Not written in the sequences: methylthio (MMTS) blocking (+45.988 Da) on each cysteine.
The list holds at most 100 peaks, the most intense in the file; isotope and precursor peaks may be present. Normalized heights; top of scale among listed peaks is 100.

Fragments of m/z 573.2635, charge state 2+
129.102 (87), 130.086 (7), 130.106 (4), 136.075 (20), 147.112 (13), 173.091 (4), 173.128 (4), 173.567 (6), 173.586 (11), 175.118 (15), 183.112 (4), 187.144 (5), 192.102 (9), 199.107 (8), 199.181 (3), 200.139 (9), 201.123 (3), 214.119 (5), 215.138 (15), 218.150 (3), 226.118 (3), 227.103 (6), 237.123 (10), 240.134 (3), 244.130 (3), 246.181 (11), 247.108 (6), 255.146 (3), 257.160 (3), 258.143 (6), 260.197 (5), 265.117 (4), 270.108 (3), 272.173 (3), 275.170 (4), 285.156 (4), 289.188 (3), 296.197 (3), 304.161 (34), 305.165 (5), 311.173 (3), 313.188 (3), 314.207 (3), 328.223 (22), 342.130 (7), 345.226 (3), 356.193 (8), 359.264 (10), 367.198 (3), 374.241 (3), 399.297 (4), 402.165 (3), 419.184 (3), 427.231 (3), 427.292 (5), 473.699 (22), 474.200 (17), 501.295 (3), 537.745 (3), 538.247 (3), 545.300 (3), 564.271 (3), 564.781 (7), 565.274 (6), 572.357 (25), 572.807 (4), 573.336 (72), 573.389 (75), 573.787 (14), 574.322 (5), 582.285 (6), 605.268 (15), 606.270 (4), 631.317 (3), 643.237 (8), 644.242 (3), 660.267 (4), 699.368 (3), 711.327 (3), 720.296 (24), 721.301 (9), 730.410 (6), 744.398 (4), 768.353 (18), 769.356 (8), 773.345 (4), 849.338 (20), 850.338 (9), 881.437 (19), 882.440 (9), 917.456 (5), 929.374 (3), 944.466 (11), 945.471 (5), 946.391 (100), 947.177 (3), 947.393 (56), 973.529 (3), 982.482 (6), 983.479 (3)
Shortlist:
#1 AKPEDWDER - secure, 99%
Mods: none; Calculated mass: 1144.5149 Da; Intensity explained: 35%; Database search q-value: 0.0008; Species: Mus musculus; Measured neutral mass: 1144.512 Da; Cleavage: one end was not made by the enzyme; Residues the ladder does not order: none
Identified fragments: 946.391: y7 | 947.393: y7 isotope | 304.161: y2 | 720.296: y5 | 473.699: y7^2+ | 849.338: y6 | 474.200: y7^2+ isotope | 605.268: y4 | 175.118: y1 | 200.139: b2 | 721.301: y5 isotope | 850.338: y6 isotope | 643.237: internal-PEDWD | 342.130: internal-PED | 305.165: y2 isotope | 606.270: y4 isotope | 183.112: b2-NH3 | 644.242: internal-PEDWD isotope | 537.745: y8^2+ | 538.247: y8^2+ isotope | 419.184: y3 | 402.165: y3-NH3

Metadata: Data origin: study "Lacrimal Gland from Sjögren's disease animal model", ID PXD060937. The analysed material came from Mus musculus. Recorded for this sample: material: lacrimal gland; strain: NOR/LtJ (NOD-derived); health: Sjögren's disease model (dry eye); time: 38 weeks of age; extract: urea lysate, S-Trap tryptic digest. The protease here was trypsin. The measurements used Orbitrap Fusion ETD as the mass spectrometer and HCD for fragmentation.